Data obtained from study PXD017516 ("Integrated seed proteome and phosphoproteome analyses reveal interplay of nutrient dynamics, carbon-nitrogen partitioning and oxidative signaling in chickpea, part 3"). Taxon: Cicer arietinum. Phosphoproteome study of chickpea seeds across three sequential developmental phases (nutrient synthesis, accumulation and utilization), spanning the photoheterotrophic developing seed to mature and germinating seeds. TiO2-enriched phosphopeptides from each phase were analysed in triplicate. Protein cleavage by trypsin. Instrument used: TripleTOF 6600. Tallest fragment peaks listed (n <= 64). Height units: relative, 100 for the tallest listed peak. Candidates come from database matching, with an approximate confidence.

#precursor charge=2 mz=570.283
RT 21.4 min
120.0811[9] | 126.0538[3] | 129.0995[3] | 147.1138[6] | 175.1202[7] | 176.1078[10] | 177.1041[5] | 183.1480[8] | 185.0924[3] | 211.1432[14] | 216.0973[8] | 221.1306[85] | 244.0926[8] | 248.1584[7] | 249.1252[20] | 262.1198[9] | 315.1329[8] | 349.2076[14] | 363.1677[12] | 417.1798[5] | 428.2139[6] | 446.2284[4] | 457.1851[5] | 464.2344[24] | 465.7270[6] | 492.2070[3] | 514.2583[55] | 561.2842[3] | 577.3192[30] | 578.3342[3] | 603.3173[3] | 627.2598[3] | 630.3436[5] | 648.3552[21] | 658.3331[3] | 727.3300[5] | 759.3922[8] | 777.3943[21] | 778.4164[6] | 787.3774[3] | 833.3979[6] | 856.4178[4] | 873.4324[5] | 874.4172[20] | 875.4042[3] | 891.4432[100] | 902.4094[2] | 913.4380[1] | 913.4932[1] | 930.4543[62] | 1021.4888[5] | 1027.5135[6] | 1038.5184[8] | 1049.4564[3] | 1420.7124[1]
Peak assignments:
- y1, 147.1138
- y2, 248.1584
- y3, 349.2076
- y4, 464.2344
- y5, 577.3192
- y6, 648.3552
- y7, 777.3943
- y8, 891.4432
- y8(2+), 446.2284
- y9, 1038.5184
- b2, 249.1252
- b3, 363.1677
- b4, 492.2070
- y6-18, 630.3436
- y7-18, 759.3922
- y8-18, 873.4324
- y8-17, 874.4172
- y9-17, 1021.4888
- a2, 221.1306
- precursor-18(2+), 561.2842
- internal NE-28, 216.0973
- internal NE, 244.0926
- internal FN, 262.1198
- internal NEAL, 428.2139
- Imm-F, 120.0811
ID: TFNEALDTTK
Match probability: 0.99
Modified residues: none; Intensity explained: 64%; Cleavages seen: 9 of 9; Protein: Phosphoglycerate kinase (LOC101506903, A0A1S2XIN0); Observed mass: 1138.551 Da; Order taken from the database: none